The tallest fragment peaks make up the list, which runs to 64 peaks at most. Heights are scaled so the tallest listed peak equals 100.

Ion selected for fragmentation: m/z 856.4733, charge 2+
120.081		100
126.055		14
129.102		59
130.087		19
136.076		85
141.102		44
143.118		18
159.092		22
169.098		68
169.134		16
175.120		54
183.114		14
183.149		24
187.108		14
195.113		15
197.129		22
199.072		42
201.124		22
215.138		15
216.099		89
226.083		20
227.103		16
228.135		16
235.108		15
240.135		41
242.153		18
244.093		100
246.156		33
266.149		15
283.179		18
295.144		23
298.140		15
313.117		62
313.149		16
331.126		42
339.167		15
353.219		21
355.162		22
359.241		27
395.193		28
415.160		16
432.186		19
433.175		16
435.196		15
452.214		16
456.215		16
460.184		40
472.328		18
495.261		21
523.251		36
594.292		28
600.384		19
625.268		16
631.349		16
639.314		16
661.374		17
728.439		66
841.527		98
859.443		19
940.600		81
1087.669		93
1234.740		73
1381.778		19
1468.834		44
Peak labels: y1 +R at 175.120, y2 +A at 246.156, y3 +L at 359.241, y4 +L at 472.328, y5 +Q at 600.384, y6 +Q at 728.439, y7 +L at 841.527, y8 +V at 940.600, y9 +F at 1087.669, y10 +F at 1234.740, y12 +SF at 1468.834, b2 +[Carbamidomethyl]-GE at 244.093, b3 +S at 331.126, b5 +FF at 625.268, b2-H2O at 226.083, b3-H2O at 313.117, b4-H2O at 460.184, a2 at 216.099, internal SF at 235.108, internal LQ at 242.153, internal FF at 295.144, imm F at 120.081
Call: [Carbamidomethyl]-GESFFFVLQQLLAR [0.70]; else anything else [0.30]

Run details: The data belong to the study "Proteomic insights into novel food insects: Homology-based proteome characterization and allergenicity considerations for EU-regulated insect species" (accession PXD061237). Experimental condition: material: dried whole insect powder. Digestion of the proteins employed trypsin. Mass spectrometer: Q Exactive HF.